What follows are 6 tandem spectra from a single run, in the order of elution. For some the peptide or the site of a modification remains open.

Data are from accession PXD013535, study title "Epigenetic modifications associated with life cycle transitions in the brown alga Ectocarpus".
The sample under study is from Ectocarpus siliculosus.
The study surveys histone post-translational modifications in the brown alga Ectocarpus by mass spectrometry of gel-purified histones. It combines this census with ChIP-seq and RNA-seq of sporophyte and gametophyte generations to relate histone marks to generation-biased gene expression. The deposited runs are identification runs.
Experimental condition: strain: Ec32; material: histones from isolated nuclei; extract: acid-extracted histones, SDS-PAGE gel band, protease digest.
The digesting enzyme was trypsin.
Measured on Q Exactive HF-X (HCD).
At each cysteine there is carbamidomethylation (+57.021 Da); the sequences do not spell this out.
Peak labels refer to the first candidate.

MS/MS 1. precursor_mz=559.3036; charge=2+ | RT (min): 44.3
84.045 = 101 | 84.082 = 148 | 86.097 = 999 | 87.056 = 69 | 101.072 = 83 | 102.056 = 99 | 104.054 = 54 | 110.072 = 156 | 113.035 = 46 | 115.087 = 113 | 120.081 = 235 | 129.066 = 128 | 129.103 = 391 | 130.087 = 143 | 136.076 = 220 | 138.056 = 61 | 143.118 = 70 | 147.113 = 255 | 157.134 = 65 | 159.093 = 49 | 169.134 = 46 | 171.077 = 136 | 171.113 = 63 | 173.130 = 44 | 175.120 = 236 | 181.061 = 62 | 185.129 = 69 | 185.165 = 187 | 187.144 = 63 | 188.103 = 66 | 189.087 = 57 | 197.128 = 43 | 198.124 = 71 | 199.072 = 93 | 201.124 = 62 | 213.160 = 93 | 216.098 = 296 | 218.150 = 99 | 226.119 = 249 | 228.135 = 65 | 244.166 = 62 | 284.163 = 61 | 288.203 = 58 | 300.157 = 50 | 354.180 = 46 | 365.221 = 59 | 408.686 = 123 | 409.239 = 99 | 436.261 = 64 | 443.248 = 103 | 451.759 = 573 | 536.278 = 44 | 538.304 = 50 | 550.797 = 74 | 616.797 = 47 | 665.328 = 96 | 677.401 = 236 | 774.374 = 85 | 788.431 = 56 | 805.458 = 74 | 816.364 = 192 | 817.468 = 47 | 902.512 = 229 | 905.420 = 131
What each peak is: {"84.045": "immonium Q-NH3", "84.082": "immonium K-NH3", "86.097": "immonium L/I", "87.056": "immonium N", "101.072": "immonium Q", "120.081": "immonium F", "129.066": "int. GA", "129.103": "y1-H2O", "130.087": "y1-NH3", "147.113": "y1", "157.134": "int. AL-CO", "185.129": "int. AL", "188.103": "a2", "198.124": "int. PQ-CO", "199.072": "b2-NH3", "201.124": "y2-NH3", "216.098": "b2", "218.150": "y2", "226.119": "int. PQ", "354.180": "int. PQGA", "365.221": "y3", "436.261": "y4", "443.248": "y9-NH3 2+", "451.759": "y9 2+", "538.304": "int. PQGALA", "550.797": "precursor-NH3 2+", "665.328": "b7-NH3", "677.401": "y7", "788.431": "y8-NH3", "805.458": "y8", "902.512": "y9"}
Plausible peptides:
#1 TNPQGALAFAK (prob. 0.99)
Elemental formula: C50H80N14O15 | Share of listed intensity explained: 64% | Measured neutral mass: 1116.593 Da

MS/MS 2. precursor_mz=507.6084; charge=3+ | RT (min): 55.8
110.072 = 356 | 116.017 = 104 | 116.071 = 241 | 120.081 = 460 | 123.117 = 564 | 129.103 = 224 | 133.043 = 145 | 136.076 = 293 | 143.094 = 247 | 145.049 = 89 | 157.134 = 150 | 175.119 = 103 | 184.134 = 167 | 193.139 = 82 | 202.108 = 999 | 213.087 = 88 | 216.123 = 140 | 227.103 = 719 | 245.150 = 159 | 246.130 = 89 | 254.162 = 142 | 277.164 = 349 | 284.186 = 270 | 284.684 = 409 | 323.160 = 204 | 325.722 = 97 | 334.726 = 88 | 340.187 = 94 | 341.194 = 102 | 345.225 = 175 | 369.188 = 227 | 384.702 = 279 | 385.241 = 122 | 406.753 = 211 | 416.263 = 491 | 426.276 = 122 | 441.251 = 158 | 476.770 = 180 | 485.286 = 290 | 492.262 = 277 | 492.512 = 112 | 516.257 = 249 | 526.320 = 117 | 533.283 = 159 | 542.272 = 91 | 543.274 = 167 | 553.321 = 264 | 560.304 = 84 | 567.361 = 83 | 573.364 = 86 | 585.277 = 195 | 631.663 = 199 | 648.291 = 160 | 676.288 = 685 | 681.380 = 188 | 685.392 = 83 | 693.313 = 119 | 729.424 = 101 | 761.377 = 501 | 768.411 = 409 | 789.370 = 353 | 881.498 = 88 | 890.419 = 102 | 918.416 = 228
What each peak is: {"110.072": "immonium H", "129.103": "y1-H2O", "136.076": "immonium Y", "542.272": "b5", "573.364": "y5"}
Plausible peptides:
#1 YHAVAYATAIEALK (prob. 0.60)
Measured neutral mass: 1519.803 Da

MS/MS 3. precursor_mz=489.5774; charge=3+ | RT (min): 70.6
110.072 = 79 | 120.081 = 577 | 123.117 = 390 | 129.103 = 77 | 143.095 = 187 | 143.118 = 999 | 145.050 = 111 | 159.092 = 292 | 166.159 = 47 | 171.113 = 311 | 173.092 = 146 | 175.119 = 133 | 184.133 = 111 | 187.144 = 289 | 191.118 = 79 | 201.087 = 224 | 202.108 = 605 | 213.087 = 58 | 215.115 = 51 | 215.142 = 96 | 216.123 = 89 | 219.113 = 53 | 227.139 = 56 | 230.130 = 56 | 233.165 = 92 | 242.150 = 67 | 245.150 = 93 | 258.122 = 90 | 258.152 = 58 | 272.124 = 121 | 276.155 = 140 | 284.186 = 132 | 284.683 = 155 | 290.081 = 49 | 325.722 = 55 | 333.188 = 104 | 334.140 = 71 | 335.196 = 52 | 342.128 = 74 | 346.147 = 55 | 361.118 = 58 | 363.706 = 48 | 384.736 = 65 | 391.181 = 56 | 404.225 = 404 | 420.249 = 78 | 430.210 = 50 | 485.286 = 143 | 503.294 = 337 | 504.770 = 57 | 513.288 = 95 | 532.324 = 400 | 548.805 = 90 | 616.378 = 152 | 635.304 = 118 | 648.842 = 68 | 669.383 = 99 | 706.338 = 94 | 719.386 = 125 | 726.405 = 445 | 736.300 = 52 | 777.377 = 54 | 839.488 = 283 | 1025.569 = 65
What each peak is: {"120.081": "immonium F", "129.103": "y1-H2O", "187.144": "a2", "276.155": "y2", "391.181": "y3", "635.304": "y5", "706.338": "y6", "777.377": "y7"}
Plausible peptides:
#1 TLFADAAAAFPDEK (prob. 0.90)
Elemental formula: C67H99N15O22 | Share of listed intensity explained: 14% | Measured neutral mass: 1465.710 Da
Probable second peptide in the scan: VFECEALLVATGR, 3+, precursor 488.92. Ions: y1 175.119, y3 333.188, y4 404.225, y5 503.294, y6 616.378, b6 736.300

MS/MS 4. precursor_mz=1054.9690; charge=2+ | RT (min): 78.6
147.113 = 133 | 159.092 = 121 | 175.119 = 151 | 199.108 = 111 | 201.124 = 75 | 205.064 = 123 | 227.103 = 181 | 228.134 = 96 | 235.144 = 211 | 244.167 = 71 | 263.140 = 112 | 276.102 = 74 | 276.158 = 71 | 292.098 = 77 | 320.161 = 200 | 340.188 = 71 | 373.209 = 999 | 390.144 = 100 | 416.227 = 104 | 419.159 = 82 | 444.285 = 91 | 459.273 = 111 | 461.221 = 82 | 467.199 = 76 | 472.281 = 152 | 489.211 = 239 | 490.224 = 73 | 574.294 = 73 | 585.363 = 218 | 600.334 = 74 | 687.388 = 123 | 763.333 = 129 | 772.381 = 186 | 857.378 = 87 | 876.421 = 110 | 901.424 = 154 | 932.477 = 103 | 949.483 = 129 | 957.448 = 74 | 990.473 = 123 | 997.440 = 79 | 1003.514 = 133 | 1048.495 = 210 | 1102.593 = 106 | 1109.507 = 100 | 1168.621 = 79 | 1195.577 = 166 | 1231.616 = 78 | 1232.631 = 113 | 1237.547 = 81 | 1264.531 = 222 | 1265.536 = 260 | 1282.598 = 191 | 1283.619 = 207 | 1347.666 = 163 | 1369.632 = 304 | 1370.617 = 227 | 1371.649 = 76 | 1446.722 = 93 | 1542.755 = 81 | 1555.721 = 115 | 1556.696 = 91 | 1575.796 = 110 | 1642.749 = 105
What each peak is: {"147.113": "y1", "159.092": "immonium W", "235.144": "a2", "263.140": "b2", "276.158": "y2", "292.098": "int. GM[Oxidation]S", "320.161": "b3", "373.209": "y3", "467.199": "b4", "472.281": "y4", "600.334": "y5", "772.381": "y7", "901.424": "y8", "997.440": "b9-CH4SO", "1048.495": "y9", "1195.577": "y10", "1282.598": "y11", "1369.632": "y12", "1555.721": "y13", "1642.749": "y14"}
Plausible peptides:
#1 YVGM[Oxidation]SWSSFFEGDQVPEK (prob. 0.99)
Elemental formula: C96H133N21O31S | Share of listed intensity explained: 42% | Measured neutral mass: 2107.923 Da

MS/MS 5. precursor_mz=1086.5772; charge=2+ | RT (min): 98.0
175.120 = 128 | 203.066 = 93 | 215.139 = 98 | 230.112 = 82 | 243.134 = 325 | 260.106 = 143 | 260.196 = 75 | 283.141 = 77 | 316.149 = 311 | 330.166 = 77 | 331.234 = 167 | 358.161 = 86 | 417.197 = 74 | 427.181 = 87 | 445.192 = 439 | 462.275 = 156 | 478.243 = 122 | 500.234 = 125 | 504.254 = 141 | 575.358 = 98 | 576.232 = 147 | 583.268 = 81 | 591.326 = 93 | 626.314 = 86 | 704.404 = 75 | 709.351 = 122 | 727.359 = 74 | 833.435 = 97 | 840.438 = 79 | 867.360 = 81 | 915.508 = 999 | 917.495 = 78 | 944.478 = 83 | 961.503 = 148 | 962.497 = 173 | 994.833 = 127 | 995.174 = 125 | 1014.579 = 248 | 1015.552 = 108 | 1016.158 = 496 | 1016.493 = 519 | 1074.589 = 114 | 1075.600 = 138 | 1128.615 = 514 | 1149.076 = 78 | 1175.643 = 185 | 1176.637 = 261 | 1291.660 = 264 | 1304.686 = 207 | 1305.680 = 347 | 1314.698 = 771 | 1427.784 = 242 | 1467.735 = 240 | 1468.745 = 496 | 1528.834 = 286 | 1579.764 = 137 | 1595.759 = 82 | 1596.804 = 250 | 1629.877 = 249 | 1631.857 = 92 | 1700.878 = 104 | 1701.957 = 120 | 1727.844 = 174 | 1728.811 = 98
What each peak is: {"175.120": "y1", "215.139": "a2", "230.112": "int. SAA", "243.134": "b2", "330.166": "b3", "478.243": "y4", "591.326": "y5", "626.314": "b7-H2O", "704.404": "y6", "727.359": "b8-H2O", "840.438": "b9-H2O", "915.508": "y8", "1014.579": "y9", "1128.615": "y10", "1314.698": "y11", "1427.784": "y12", "1468.745": "b14", "1528.834": "y13", "1629.877": "y14"}
Plausible peptides:
#1 LESAAATTLWNVPNILTMAR (prob. 0.99)
Elemental formula: C96H158N26O29S | Share of listed intensity explained: 41% | Measured neutral mass: 2171.140 Da
Probable second peptide in the scan: SDLEMQYETLQEELMALK, 2+, precursor 1086.02. Ions: b2 203.066, y2 260.196, b3 316.149, y3 331.234, b4 445.192, y4 462.275, y5 575.358, b5 576.232, b7 867.360, y8 961.503, y9 1074.589, y12 1467.735

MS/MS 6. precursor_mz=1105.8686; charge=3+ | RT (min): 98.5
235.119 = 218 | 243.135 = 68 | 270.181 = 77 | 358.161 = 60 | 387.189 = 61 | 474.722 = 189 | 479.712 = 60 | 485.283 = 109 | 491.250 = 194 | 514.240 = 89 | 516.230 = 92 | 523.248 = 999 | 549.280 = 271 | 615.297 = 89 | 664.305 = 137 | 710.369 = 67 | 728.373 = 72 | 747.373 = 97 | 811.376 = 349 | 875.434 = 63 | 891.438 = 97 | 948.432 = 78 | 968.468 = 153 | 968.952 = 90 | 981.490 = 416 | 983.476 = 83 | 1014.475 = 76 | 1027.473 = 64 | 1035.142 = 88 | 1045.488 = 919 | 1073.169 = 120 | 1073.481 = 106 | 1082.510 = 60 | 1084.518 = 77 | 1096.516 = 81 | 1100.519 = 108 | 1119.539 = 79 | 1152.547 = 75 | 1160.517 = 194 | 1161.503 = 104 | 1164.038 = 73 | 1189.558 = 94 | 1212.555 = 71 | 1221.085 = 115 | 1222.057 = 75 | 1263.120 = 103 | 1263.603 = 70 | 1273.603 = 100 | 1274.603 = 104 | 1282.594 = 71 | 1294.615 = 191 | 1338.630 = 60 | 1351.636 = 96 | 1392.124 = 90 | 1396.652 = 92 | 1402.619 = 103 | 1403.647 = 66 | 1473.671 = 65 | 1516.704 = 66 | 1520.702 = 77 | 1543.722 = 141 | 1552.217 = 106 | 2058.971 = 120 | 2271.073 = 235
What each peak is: {"235.119": "int. PH", "243.135": "int. EL", "270.181": "b3", "358.161": "int. DEL", "387.189": "int. LGTD", "474.722": "y8 2+", "485.283": "y5-CH4SO", "491.250": "y9-CH4SO 2+", "514.240": "y9-H2O 2+", "523.248": "y9 2+", "549.280": "y5", "615.297": "b6", "664.305": "y6", "710.369": "b7-H2O", "728.373": "b7", "747.373": "y7-CH4SO", "811.376": "y7", "875.434": "b8", "948.432": "y8", "968.468": "y16 2+", "981.490": "y9-CH4SO", "1027.473": "y9-H2O", "1035.142": "y26 3+", "1045.488": "y9", "1082.510": "y18 2+", "1096.516": "y10-CH4SO", "1152.547": "b10", "1160.517": "y10", "1164.038": "y19 2+", "1212.555": "y20-NH3 2+", "1221.085": "y20 2+", "1273.603": "y11", "1274.603": "y11 isotope", "1294.615": "y21 2+", "1402.619": "y12", "1403.647": "b24-H2O 2+", "1543.722": "y26-NH3 2+", "1552.217": "y26 2+", "2271.073": "b19"}
Plausible peptides:
#1 VLGTDELFNYLDKYELELDPHFDGIM[Oxidation]GR (prob. 0.99)
Elemental formula: C150H223N35O48S | Share of listed intensity explained: 75% | Measured neutral mass: 3314.584 Da